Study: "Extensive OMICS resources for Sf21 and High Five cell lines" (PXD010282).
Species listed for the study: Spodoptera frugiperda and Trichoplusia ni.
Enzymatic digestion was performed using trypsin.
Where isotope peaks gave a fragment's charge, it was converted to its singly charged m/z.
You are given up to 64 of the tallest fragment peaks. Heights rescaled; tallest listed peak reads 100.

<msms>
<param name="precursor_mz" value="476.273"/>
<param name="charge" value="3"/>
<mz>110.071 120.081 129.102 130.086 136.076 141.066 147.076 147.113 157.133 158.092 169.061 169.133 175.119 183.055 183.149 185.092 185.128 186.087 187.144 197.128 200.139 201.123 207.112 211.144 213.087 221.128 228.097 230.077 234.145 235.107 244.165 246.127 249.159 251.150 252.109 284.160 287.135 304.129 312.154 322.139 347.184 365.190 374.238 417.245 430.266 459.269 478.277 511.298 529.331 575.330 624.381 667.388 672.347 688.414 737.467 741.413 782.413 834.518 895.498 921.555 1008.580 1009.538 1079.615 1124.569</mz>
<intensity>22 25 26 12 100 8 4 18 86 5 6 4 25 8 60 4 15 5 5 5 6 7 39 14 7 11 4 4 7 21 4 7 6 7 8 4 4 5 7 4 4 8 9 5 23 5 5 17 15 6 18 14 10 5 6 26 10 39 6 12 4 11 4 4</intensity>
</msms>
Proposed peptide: AIYASSPILHNIK
Posterior probability: 0.99
Mods: none
Calculated mass: 1425.7980 Da
Explained intensity: 65%
Backbone bonds with an ion: 10 of 12
Order taken from the database: A1-I2, N11-I12
Peaks accounted for: imm. H at 110.071, y1-H2O at 129.102, y1-NH3 at 130.086, imm. Y at 136.076, y1 at 147.113, a2 at 157.133, internal PI-CO at 183.149, internal SP at 185.092, b2 at 185.128, internal YA-CO at 207.112, internal PI at 211.144, internal YA at 235.107, internal LH at 251.150, internal HN at 252.109, internal YAS-H2O at 304.129, internal YAS at 322.139, internal LHN at 365.190, y3 at 374.238, internal ILHN at 478.277, y4 at 511.298, internal PILHN at 575.330, y5 at 624.381, internal PILHNI at 688.414, y6 at 737.467, y7 at 834.518, y8 at 921.555, y9 at 1008.580, y10 at 1079.615